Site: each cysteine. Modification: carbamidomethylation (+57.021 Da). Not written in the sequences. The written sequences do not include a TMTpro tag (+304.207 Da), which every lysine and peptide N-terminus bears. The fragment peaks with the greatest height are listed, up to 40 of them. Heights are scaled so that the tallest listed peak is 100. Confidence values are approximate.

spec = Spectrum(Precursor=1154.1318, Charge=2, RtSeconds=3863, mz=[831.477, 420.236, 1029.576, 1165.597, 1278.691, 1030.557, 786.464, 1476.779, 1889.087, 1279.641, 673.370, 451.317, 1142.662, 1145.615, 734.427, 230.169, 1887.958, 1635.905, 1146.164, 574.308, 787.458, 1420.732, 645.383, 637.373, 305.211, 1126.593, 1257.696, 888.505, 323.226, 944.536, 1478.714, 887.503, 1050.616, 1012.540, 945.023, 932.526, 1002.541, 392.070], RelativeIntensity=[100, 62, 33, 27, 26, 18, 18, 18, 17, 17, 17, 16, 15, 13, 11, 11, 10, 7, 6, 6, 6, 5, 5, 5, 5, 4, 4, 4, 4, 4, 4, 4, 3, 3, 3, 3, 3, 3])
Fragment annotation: {"y5": 831.48, "b1": 420.24, "y7": 1029.58, "b8": 1165.60, "b9": 1278.69, "b5": 786.46, "b11": 1476.78, "b4": 673.37, "y1": 451.32, "y8": 1142.66, "prec-NH3^2+": 1145.62, "y4": 734.43, "b3": 574.31, "y10": 1420.73, "a4": 645.38, "y3": 637.37, "cleaved tag": 305.21, "y9": 1257.70, "b6": 887.50, "y7-NH3": 1012.54, "y6": 932.53}
Assignment: DPGVITYDLPTPPGEK
Probability: 0.99
Modifications: only the fixed ones
Chemical formula: C93[13C]14H169N19[15N]4O32
Mass error: -7.1 ppm
Bonds covered: 13 of 15

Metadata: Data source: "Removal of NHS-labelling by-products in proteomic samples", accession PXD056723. The study covers Homo sapiens and Bos taurus. Experimental condition: strain: Expi293; material: cell line tryptic peptides; treatment: Tris quench. The peptides come from proteins digested with trypsin. Fragmentation: HCD; instrument: Orbitrap Ascend.